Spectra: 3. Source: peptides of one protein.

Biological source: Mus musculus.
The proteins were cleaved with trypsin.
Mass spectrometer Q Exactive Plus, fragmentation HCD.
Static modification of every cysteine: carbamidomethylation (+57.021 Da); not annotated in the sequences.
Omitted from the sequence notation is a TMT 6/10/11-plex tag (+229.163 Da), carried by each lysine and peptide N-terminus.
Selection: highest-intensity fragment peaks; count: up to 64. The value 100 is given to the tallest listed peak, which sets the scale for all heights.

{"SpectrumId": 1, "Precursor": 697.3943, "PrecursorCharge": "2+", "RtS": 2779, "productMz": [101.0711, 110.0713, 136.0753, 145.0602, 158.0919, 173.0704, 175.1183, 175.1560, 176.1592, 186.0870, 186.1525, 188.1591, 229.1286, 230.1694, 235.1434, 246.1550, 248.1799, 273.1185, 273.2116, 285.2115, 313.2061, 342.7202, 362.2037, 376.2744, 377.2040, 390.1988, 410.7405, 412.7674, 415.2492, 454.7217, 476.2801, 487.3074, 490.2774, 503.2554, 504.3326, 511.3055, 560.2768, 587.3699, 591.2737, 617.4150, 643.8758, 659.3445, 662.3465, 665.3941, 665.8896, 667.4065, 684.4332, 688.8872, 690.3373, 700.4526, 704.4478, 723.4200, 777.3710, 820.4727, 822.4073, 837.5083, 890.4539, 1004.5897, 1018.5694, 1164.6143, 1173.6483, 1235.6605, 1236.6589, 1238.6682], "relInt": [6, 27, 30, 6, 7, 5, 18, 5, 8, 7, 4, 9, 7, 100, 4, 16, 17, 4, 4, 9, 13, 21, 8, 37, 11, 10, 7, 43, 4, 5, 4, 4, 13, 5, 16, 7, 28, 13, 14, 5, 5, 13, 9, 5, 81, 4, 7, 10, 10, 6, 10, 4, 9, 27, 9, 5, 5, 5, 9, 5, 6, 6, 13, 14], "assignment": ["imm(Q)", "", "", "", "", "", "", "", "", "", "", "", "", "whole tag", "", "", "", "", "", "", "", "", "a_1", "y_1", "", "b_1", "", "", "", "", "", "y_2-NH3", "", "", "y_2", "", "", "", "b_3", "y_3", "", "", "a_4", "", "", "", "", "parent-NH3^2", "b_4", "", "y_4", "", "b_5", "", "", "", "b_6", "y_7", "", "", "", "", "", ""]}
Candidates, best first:
- CSNVSLQK - firm

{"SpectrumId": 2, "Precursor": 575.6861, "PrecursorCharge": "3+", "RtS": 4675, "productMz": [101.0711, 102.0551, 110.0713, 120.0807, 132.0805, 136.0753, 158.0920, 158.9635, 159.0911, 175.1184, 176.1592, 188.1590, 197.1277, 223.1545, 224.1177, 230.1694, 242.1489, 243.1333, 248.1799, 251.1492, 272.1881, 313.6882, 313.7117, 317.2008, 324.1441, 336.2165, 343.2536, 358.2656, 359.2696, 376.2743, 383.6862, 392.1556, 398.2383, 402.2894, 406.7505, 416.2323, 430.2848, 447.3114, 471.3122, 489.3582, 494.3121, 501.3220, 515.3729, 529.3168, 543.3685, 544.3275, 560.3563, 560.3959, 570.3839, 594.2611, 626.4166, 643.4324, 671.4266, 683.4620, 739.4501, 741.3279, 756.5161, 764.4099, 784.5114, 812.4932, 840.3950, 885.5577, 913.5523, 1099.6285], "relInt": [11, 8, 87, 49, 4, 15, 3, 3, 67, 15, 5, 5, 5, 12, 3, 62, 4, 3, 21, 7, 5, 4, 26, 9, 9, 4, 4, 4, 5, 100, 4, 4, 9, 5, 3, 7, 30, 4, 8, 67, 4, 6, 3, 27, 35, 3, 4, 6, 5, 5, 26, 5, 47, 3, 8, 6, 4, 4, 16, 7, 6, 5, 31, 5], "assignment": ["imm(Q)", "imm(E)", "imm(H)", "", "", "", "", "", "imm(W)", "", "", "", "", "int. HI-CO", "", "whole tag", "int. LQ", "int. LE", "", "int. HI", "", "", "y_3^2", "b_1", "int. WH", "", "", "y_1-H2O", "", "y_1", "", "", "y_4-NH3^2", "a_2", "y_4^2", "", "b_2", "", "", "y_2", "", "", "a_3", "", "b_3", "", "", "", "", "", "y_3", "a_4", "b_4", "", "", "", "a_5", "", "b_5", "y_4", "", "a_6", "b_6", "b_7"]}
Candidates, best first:
- SLLQLEWHIK - firm

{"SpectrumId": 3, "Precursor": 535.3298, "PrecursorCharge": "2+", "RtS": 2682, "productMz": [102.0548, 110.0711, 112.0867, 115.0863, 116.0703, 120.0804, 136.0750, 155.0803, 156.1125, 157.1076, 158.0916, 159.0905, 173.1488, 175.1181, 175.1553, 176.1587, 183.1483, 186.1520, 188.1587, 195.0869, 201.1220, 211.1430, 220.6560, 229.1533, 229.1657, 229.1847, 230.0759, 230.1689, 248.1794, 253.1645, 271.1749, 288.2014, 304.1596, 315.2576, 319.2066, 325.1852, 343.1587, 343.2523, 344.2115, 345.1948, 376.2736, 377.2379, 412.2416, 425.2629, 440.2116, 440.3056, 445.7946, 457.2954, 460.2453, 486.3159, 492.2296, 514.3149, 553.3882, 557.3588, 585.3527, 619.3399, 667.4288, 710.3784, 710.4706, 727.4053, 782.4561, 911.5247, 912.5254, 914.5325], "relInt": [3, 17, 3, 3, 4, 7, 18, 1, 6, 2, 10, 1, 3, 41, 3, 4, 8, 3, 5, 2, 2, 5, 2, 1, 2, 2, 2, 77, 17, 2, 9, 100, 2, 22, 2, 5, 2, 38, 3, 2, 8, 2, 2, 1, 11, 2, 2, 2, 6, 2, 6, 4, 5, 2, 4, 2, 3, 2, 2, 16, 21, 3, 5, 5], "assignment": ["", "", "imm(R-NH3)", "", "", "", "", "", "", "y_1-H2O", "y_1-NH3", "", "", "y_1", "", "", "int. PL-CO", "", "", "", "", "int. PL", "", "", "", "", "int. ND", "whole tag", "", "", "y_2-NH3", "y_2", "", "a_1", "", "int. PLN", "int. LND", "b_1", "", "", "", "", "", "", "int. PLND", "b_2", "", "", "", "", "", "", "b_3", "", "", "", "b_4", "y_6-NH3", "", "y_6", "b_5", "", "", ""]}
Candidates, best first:
- LPLNDLR - firm

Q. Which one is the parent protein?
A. tRNA (32-2'-O)-methyltransferase regulator THADA (Thada, A8C756).